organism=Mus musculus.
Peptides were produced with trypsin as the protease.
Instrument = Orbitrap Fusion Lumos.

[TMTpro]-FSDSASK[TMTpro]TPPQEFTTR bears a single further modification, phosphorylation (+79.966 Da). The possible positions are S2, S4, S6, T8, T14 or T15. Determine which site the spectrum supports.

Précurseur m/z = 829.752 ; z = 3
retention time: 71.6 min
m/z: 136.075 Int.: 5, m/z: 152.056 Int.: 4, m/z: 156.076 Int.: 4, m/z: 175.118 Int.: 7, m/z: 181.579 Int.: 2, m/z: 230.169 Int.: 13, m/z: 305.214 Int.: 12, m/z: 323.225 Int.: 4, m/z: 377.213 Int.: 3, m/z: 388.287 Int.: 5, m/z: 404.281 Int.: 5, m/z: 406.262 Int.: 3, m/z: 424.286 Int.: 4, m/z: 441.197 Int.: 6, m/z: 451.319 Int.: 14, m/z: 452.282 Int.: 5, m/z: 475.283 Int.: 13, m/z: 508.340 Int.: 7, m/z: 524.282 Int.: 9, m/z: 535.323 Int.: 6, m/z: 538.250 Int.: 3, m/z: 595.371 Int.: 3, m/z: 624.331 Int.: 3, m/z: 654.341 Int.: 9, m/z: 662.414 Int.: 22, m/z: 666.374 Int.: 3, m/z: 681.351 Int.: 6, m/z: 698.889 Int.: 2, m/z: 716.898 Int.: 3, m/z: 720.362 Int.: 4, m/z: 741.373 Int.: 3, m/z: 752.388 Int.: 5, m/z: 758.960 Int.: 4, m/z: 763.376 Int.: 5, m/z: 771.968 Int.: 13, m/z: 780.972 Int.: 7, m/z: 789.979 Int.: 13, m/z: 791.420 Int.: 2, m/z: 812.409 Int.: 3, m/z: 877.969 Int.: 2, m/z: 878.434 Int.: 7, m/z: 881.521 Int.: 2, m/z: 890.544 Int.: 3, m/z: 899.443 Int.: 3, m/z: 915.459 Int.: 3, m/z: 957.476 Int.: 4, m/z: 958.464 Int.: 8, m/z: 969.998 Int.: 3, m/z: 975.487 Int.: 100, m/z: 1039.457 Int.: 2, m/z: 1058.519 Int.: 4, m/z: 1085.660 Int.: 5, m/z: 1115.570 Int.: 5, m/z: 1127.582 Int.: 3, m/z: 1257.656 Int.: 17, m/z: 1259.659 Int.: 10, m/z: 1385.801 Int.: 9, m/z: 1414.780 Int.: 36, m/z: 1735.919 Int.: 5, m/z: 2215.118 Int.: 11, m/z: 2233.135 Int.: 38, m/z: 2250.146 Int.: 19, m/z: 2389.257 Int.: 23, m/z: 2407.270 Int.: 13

Evidence: b7^2 at 666.374 and b6 at 899.443. Fits T8. Does not fit S6. On the basis of b7^2 at 666.374, b5 at 812.409 and b6 at 899.443, the site that fits is T8, not S4. Placement on T8 fits b3 at 654.341, b7^2 at 666.374 and b6 at 899.443; placement on S2 does not. With the modification at T8, the peptide reads [TMTpro]-FSDSASK[TMTpro]T[Phospho]PPQEFTTR.

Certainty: 99%
What each peak is:
y8: 975.487
b8-H3PO4: 1414.780
tag ion: 305.214
y4: 524.282
b3: 654.341
y8-NH3: 958.464
y7: 878.434
y1: 175.118
y6-H2O: 763.376
b1: 452.282
y13-H3PO4: 1735.919
y8-H2O: 957.476
y9-H3PO4: 1058.519
a1: 424.286
b6: 899.443
y3: 377.213
b7^2: 666.374
b5: 812.409
b4: 741.373